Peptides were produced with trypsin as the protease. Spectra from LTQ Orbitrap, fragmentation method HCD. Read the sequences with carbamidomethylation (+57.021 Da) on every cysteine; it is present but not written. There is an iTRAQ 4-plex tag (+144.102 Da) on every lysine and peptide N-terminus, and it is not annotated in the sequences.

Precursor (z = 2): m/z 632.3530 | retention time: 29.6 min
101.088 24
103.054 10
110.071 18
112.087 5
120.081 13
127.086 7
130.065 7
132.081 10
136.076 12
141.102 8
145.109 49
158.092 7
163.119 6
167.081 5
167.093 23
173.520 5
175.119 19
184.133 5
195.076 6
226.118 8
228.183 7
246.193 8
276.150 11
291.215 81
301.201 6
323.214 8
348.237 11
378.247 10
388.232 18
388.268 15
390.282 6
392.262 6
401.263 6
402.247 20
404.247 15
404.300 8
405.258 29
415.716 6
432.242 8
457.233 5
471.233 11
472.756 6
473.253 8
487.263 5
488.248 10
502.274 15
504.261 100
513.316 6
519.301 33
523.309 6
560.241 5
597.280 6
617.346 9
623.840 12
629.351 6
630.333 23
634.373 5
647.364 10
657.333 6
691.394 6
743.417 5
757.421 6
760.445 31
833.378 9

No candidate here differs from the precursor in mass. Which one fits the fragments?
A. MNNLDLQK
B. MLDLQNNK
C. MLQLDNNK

The answer is B, MLDLQNNK. Per candidate, the matched b and y ions number 2 for A, 8 for B and 4 for C.

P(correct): 99%
Peak assignments: 291.215 = y1; 405.258 = y2; 519.301 = y3; 647.364 = y4; 760.445 = y5; 276.150 = b1; 504.261 = b3; 617.346 = b4; 388.232 = y2-17; 502.274 = y3-17; 629.351 = y4-18; 630.333 = y4-17; 743.417 = y5-17; 623.840 = parent-17^2; 145.109 = cleaved tag